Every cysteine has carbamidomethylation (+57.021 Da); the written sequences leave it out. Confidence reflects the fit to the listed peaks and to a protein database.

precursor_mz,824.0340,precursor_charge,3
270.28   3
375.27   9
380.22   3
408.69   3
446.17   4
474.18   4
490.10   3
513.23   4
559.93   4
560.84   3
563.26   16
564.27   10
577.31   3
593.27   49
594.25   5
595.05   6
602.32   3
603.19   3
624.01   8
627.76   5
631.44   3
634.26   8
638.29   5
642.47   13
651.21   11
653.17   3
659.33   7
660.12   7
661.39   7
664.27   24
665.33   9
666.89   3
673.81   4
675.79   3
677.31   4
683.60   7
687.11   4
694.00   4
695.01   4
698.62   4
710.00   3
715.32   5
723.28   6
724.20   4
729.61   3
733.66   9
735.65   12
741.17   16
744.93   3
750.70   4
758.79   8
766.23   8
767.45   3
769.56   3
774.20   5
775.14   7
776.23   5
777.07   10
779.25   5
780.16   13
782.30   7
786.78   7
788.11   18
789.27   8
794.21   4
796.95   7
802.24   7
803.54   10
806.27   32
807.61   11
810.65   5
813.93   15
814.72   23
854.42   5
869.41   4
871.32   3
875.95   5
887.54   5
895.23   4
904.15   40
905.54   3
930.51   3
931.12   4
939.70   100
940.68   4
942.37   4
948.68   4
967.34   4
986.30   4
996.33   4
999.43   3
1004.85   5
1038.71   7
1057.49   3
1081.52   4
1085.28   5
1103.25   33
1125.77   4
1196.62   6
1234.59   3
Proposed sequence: YSCQVTHEGSTVEKTVAPTECS (99%)
Mods: only the fixed ones
Formula: C101H160N28O40S2
Explained intensity: 33%
Backbone bonds with an ion: 5 of 21
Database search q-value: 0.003
Cleavage: one end was not made by the enzyme
Peak identities:
593.27: y5
664.27: y6
733.66: y14^2
638.29: b5
904.15: b16^2
939.70: b17^2
1103.25: b20^2
594.25: y5 iso1
665.33: y6 iso1

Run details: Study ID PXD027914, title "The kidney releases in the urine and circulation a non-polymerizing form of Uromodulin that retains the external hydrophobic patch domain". Sampled organism(s): Homo sapiens. The sample: method: Orbitrap Fusion Lumos, chymotrypsin digest, CID. The proteins had been digested by chymotrypsin. Ion dissociation was performed by CID. Fragments were measured at unit resolution, so match them within 0.5 m/z.